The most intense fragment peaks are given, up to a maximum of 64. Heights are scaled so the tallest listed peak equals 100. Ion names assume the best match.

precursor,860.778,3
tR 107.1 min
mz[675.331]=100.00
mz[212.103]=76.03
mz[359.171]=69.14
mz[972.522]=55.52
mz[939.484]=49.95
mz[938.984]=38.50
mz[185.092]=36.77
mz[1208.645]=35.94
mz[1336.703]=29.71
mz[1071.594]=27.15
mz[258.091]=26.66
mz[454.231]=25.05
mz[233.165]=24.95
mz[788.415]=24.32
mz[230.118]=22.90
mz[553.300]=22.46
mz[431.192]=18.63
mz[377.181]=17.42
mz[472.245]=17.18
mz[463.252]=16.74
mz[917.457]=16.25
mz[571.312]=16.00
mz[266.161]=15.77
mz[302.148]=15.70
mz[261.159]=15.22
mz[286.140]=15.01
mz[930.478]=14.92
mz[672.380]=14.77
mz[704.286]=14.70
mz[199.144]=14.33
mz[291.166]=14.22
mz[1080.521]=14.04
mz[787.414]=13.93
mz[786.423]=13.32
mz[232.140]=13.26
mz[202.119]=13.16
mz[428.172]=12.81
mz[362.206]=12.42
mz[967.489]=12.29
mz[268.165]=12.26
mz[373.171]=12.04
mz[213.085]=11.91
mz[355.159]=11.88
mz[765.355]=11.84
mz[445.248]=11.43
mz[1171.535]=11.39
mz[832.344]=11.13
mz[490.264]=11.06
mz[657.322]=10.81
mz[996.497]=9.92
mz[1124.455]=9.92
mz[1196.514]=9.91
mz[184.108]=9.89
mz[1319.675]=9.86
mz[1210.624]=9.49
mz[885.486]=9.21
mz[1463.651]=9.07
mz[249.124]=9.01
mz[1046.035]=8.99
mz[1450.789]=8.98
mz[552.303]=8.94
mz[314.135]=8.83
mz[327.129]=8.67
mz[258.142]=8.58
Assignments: 232.140: y2 +GR; 445.248: y4 +NV; 672.380: y6 +NL; 786.423: y7 +N; 885.486: y8 +V; 972.522: y9 +S; 1071.594: y10 +V; 1208.645: y11 +H; 1336.703: y12 +Q; 938.984: y17 2+; 996.497: y18 2+ +D; 1046.035: y19 2+ +V; 230.118: b2 +(+57.02)-AT; 377.181: b3 +F; 490.264: b4 +I; 1319.675: y12-NH3; 930.478: y17-NH3 2+; 212.103: b2-H2O; 359.171: b3-H2O; 202.119: a2; 327.129: internal PDN; 362.206: internal TFI; 939.484: y17 2+ M+1
Call: (+57.02)-ATFIVDPDNTIQHVSVNNLNVGR [fair]
Precursor neutral mass: 2579.312 Da

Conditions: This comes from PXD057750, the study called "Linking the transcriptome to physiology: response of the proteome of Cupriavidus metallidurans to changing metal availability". Source organism: Cupriavidus metallidurans CH34. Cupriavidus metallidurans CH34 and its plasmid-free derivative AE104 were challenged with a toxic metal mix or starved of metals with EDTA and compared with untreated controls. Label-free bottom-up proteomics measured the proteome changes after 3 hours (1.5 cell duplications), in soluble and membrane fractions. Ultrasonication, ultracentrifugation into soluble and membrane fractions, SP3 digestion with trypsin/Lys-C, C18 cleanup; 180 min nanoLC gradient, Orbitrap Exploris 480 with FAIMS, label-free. Sample details: medium: Tris-buffered mineral salt medium with sodium gluconate. Peptides were produced with trypsin as the protease. The instrument was Orbitrap Exploris 480, and the fragmentation method was HCD.